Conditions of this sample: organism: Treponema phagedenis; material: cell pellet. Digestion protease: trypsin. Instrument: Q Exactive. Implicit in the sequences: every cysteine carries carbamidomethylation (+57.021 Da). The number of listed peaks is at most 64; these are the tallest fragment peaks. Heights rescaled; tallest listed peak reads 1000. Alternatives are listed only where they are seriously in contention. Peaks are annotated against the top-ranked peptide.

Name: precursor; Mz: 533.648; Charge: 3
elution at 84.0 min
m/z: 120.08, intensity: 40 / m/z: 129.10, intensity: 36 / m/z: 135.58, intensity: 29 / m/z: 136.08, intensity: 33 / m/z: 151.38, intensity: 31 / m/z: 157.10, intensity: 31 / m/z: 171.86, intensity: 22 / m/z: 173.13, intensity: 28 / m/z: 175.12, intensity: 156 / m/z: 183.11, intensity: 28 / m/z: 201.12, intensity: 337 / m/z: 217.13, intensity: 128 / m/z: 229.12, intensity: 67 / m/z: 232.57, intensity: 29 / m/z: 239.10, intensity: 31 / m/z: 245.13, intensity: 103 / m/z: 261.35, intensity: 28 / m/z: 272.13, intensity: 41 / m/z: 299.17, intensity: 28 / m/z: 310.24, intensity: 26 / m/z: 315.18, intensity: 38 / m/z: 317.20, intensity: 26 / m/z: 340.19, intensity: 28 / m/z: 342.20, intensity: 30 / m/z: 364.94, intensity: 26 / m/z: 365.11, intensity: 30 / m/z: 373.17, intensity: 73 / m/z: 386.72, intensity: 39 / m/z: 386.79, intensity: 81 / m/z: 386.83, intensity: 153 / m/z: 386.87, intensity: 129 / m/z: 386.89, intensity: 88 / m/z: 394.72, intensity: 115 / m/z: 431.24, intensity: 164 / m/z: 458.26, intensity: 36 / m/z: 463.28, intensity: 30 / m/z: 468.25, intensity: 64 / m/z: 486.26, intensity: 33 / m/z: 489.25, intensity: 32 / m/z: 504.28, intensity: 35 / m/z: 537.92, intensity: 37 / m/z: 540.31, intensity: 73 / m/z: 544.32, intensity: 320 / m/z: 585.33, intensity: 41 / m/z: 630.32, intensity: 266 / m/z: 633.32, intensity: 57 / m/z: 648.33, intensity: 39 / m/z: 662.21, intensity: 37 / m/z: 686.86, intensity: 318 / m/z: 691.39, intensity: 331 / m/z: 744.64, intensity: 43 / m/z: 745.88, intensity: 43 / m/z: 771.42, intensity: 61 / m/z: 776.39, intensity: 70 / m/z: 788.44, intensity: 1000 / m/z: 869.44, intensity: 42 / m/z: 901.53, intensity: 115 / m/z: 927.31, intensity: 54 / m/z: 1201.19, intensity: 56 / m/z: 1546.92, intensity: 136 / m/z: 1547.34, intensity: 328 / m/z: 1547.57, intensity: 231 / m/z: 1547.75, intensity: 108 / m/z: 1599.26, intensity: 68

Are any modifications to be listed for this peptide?
No, there is none to report.

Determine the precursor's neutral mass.
A neutral mass of 1597.922 Da follows from (m/z − 1.00728) × 3.

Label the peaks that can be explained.
| m/z | ion |
|---|---|
| 175.12 | y1 |
| 317.20 | y3 |
| 431.24 | y4 |
| 544.32 | y5 |
| 691.39 | y6 |
| 788.44 | y7 |
| 394.72 | y7 2+ |
| 901.53 | y8 |
| 201.12 | b2 |
| 585.33 | b6 |
| 771.42 | y7-NH3 |
| 183.11 | b2-H2O |
| 173.13 | a2 |
| 129.10 | int(GV-CO) |
| 157.10 | int(GV) |
| 217.13 | int(PF-CO) |
| 229.12 | int(DL) |
| 245.13 | int(PF) |
| 272.13 | int(GVD) |
| 299.17 | int(LNA) |
| 342.20 | int(DLI) |
| 373.17 | int(TGVD) |
| 120.08 | imm F |

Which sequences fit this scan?
VTGVDLILPFLNAAR - secure, 99%

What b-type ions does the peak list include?
b2 and b6.

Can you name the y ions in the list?
y1, y3, y4, y5, y6, y7 and y8.

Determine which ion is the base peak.
m/z 788.44 is identified as y7, representing the last 7 residues (PFLNAAR), charge 1+.